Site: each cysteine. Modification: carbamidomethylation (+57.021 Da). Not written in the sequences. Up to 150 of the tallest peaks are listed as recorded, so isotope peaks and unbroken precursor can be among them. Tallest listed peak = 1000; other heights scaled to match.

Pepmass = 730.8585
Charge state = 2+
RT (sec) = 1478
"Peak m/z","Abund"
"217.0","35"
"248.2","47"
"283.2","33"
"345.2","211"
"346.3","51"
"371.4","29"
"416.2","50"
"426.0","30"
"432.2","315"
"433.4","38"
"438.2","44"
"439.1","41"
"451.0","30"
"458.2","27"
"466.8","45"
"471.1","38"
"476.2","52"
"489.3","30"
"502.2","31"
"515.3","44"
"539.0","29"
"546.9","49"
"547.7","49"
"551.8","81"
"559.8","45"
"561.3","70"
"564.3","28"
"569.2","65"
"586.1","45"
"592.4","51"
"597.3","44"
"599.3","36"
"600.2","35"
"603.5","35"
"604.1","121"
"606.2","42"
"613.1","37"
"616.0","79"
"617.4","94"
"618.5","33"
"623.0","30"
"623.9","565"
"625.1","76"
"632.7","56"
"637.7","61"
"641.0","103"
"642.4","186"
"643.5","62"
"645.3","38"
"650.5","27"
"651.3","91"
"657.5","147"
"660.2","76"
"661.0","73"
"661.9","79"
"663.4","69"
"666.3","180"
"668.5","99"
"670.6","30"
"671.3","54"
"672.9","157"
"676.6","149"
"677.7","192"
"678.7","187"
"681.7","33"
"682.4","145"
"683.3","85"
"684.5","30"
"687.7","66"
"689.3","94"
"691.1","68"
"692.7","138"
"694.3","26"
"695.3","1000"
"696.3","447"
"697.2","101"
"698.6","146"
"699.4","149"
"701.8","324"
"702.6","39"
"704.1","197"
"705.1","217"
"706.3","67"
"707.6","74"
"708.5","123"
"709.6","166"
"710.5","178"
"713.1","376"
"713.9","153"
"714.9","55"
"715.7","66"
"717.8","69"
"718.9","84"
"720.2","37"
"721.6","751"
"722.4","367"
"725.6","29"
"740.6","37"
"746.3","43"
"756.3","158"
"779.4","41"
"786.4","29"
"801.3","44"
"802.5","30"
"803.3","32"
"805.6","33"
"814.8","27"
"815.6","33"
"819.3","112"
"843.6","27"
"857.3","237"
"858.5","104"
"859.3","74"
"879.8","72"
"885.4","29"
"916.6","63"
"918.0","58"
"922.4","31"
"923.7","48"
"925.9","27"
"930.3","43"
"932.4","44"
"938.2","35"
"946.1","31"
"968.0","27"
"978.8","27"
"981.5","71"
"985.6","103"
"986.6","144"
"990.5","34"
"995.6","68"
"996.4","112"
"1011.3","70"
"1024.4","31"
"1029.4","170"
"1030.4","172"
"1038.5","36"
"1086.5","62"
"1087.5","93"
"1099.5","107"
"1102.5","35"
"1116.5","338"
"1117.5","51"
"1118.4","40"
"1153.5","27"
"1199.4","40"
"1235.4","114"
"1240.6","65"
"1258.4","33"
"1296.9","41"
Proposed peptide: DVCTQTNPLSPTK (0.99)
PTMs: only the fixed ones
Calculated mass: 1459.6977 Da
Matched intensity: 27%
Neutral mass: 1459.702 Da
Residues whose order the peaks leave open: D1-V2, P8-L9, T12-K13
Identified fragments: 248.2 is y(2) | 345.2 is y(3) | 432.2 is y(4) | 433.4 is y(4) isotope | 458.2 is b(4)-H2O | 476.2 is b(4) | 586.1 is b(5)-H2O | 604.1 is b(5) | 623.9 is y(11)++ | 642.4 is y(6) | 643.5 is y(6) isotope | 705.1 is b(6) | 721.6 is prec-H2O++ | 756.3 is y(7) | 801.3 is b(7)-H2O | 819.3 is b(7) | 857.3 is y(8) | 985.6 is y(9) | 1029.4 is b(9) | 1086.5 is y(10) | 1116.5 is b(10) | 1117.5 is b(10) isotope

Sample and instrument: The origin of the sample is Eubacterium limosum. Experimental condition: strain: ATCC 8486; genome: CP019962.1; material: cells; treatment: gamma-butyrobetaine as growth substrate; dose: 50 mM; medium: defined anaerobic low salt medium. The peptides result from digestion with trypsin. Instrument: Orbitrap Fusion. Fragment m/z values are accurate only to about 0.5.